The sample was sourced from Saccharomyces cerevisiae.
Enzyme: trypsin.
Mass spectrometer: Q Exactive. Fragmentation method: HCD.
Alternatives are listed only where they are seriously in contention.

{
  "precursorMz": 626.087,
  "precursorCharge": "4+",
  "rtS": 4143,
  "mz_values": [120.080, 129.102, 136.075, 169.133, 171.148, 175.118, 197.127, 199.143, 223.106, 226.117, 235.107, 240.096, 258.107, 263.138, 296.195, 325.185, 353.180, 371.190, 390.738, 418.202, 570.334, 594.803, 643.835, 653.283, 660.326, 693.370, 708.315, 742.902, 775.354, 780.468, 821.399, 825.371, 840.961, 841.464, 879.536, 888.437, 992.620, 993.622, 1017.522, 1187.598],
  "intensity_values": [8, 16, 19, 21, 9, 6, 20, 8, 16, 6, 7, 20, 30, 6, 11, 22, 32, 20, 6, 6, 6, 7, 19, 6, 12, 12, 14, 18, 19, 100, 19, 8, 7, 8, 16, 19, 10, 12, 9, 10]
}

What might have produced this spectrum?
VKDSDYIPVVVVGNKLDLENER - 0.99

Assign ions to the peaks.
136.075 (imm Y), 175.118 (y1), 296.195 (int PVV), 325.185 (b3-H2O), 418.202 (y3), 643.835 (y11++), 660.326 (y5), 693.370 (y12++), 708.315 (b6), 742.902 (y13++), 775.354 (y6), 821.399 (b7), 840.961 (y15++), 841.464 (y15++ isotope), 888.437 (y7), 1017.522 (b9), 1187.598 (y10)
Apparently also in the isolation window: EQIVPILNAPR [z=2] - 258.107 (b2), 371.190 (b3), 570.334 (y5), 780.468 (y7), 879.536 (y8), 992.620 (y9)